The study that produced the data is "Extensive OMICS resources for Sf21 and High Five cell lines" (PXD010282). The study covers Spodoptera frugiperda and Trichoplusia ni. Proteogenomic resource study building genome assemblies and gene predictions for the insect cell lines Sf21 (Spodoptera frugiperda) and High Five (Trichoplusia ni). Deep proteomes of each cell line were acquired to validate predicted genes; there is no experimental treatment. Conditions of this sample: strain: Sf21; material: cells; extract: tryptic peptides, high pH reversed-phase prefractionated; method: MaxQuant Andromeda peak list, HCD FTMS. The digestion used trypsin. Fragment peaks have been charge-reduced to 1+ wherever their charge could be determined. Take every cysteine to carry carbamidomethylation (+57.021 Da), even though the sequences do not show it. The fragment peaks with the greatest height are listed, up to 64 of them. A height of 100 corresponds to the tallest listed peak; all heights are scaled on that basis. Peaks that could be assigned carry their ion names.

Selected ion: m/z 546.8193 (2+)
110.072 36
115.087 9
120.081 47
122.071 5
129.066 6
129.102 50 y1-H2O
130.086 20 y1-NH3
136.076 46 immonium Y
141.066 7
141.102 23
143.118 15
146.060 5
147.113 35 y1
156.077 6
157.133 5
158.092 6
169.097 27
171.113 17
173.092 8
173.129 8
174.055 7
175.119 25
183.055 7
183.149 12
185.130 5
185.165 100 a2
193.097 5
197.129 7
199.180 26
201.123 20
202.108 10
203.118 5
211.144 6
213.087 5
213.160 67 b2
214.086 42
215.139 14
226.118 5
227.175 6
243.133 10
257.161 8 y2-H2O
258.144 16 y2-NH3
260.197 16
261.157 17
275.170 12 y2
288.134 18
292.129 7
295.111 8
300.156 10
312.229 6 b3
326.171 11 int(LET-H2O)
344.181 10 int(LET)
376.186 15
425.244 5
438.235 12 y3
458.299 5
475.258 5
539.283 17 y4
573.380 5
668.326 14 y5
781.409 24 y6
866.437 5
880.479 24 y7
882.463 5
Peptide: VLVLETYQK - 99%
Chemical formula: C51H85N11O15
Calculated mass: 1091.6227 Da
Protein match: Cation-transporting ATPase (LOC118280703, A0A9R0DY98)
Position in protein: 89-97
Observed mass: 1091.624 Da
Order taken from the database: V1-L2